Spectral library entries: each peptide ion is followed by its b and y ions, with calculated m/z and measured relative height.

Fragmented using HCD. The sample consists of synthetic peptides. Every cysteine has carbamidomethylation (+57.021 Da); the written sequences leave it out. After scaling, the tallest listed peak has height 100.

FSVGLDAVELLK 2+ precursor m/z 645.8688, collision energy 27
{147.11, 13} y1
{235.11, 70} b2
{260.20, 10} y2
{334.18, 4} b3
{373.28, 9} y3
{391.20, 15} b4
{450.77, 5} y8 2+
{479.28, 1} y9 2+
{502.32, 14} y4
{504.28, 6} b5
{528.82, 43} y10 2+
{572.33, 4} y11 2+
{601.39, 11} y5
{619.31, 3} b6
{672.43, 20} y6
{787.46, 58} y7
{900.54, 20} y8
{957.56, 100} y9
{1056.63, 35} y10
{1143.66, 14} y11

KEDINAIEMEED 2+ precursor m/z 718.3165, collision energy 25
{134.04, 26} y1
{258.14, 5} b2
{263.09, 42} y2
{373.17, 7} b3
{392.13, 26} y3
{392.71, 10} b7 2+
{457.23, 20} b8 2+
{486.26, 14} b4
{522.76, 5} b9 2+
{523.17, 28} y4
{587.28, 17} b10 2+
{600.30, 10} b5
{652.21, 28} y5
{671.34, 30} b6
{765.30, 13} y6
{784.42, 100} b7
{913.46, 86} b8
{1044.50, 55} b9
{1173.55, 69} b10

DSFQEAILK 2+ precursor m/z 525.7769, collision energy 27
{147.11, 24} y1
{203.07, 28} b2
{260.20, 29} y2
{350.13, 5} b3
{351.21, 5} y6 2+
{373.28, 11} y3
{424.75, 78} y7 2+
{444.32, 20} y4
{468.26, 6} y8 2+
{478.19, 4} b4
{573.36, 66} y5
{607.24, 3} b5
{678.27, 7} b6
{701.42, 100} y6
{791.36, 6} b7
{848.49, 63} y7
{904.44, 2} b8
{935.52, 2} y8

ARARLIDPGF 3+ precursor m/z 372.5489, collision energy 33
{166.09, 31} y1
{223.11, 2} y2
{228.15, 12} b2
{284.69, 4} b5 2+
{341.23, 5} b6 2+
{398.74, 100} b7 2+
{447.27, 7} b8 2+
{475.78, 13} b9 2+
{681.45, 2} b6

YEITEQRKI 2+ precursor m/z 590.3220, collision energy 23
{260.20, 5} y2
{293.11, 94} b2
{387.73, 8} y6 2+
{406.20, 19} b3
{416.30, 6} y3
{444.27, 100} y7 2+
{507.24, 8} b4
{508.79, 24} y8 2+
{524.77, 36} b8 2+
{544.36, 26} y4
{636.29, 6} b5
{673.40, 23} y5
{774.45, 86} y6
{887.53, 65} y7
{920.45, 7} b7
{1016.57, 6} y8

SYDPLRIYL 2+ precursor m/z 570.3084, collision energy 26
{132.10, 10} y1
{251.10, 29} b2
{295.17, 8} y2
{366.13, 32} b3
{387.75, 24} y6 2+
{423.23, 4} b7 2+
{445.26, 6} y7 2+
{504.76, 12} b8 2+
{564.35, 5} y4
{677.43, 7} y5
{732.37, 10} b6
{774.49, 100} y6
{845.45, 18} b7
{889.51, 83} y7
{1008.51, 16} b8

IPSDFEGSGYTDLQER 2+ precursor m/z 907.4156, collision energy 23
{413.20, 10} b4
{545.30, 10} y4
{689.31, 20} b6
{761.38, 10} y6
{850.87, 100} y15 2+
{981.46, 20} y8
{1125.52, 30} y10
{1254.56, 20} y11
{1401.63, 10} y12
{1603.69, 10} y14